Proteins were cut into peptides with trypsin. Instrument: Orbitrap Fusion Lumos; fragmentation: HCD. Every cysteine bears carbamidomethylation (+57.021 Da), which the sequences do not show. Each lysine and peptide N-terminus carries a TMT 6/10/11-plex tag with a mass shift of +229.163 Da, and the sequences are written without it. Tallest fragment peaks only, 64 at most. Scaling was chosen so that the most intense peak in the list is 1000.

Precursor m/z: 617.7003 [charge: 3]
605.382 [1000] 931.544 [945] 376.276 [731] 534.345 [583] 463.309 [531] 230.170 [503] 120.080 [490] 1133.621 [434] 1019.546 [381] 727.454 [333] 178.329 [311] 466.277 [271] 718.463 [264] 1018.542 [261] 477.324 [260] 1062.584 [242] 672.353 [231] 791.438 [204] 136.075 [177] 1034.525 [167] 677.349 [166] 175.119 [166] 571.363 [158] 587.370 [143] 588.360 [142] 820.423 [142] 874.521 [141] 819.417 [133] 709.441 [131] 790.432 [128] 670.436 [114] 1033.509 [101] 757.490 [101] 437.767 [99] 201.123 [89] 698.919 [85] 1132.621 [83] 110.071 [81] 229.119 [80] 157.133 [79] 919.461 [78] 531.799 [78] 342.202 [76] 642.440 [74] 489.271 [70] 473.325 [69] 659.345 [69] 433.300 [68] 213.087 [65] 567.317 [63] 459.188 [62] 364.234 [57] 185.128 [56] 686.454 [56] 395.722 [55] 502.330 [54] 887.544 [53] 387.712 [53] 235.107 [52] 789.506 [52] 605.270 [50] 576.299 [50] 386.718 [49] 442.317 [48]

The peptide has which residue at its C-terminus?
Lysine, symbol K.

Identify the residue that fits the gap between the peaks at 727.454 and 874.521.
Difference 147.067, in line with phenylalanine (F) (residue mass 147.068).

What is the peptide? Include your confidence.
VLEVGFGMAIAASK (99%)

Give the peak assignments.
120.080 → imm(F)
157.133 → internal AI-CO
185.128 → internal AI
201.123 → internal EV-CO
229.119 → internal EV
230.170 → tag ion
342.202 → internal LEV
376.276 → y_1
442.317 → b_2
463.309 → y_2
534.345 → y_3
571.363 → b_3
587.370 → y_4-H2O
588.360 → y_4-NH3
605.382 → y_4
642.440 → a_4
670.436 → b_4
709.441 → b_5-H2O
718.463 → y_5
727.454 → b_5
789.506 → y_6
874.521 → b_6
931.544 → b_7
1062.584 → b_8
1133.621 → b_9
Probably co-isolated: CVSTLLDLIQTK (3+, m/z 617.03): y_2 477.324, b_2 489.271, b_3 576.299, b_4 677.349, b_5 790.432, b_7 1018.542